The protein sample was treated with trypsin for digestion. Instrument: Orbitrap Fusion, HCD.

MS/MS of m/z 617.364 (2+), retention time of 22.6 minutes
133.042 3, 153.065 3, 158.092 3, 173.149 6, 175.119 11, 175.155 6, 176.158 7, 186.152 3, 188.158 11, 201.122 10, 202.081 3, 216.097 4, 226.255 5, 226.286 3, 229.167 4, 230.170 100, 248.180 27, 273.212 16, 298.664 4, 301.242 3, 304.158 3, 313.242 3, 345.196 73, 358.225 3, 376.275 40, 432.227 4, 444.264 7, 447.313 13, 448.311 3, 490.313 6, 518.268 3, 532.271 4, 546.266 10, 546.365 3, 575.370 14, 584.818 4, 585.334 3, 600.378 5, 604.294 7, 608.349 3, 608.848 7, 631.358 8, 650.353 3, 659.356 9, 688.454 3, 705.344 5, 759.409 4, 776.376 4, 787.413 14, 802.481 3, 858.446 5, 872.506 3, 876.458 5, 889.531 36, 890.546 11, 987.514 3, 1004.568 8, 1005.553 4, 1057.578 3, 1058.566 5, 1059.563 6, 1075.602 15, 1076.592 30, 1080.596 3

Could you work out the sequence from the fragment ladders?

Precursor at m/z 617.364 and 2+, hence neutral mass 1232.713 Da.

From a start of water plus a proton (19.018), the y ions read from the C-terminal end:
y1 376.275: +357.257 = K(+229.16)
y2 447.313: +71.038 = A
y3 575.370: +128.057 = Q
y4 688.454: +113.084 = L/I
y6 889.531: +201.077 = a gap that fits N + S (order open)
The whole peptide (MH+) lies 344.19 above the last y ion, matching maybe D, after taking off the terminal +229.16

b series, read from the N-terminus, beginning at a proton (1.007):
b1 345.196: +344.189 = maybe D, after taking off the terminal +229.16
b2 432.227: +87.031 = S
b3 546.266: +114.039 = N
b4 659.356: +113.090 = L/I
b5 787.413: +128.057 = Q
b6 858.446: +71.033 = A
End of the b ladder to MH+ - H2O: 357.26 = K(+229.16)

That gives [gap 344.189]SNLQAK[+229.1629]; these steps do not settle the rest. Any L could be I.

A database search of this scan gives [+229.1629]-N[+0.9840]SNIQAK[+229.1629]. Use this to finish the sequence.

The gap of 344.189 is [+229.1629]-N[+0.9840], calculated 344.190.
Calculated mass 1232.713 Da; observed 1232.713 Da.

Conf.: 99%
Assignments:
tag ion 230.170
b1+ 345.196
y1+ 376.275
y6+ 889.531
y3+ 575.370
b5+ 787.413
y2+ 447.313
b3+ 546.266
b4+ 659.356
a4+ 631.358
prec-NH3++ 608.848
b6+ 858.446
b2+ 432.227
y4+ 688.454
prec-H2O++ 608.349
y6-NH3+ 872.506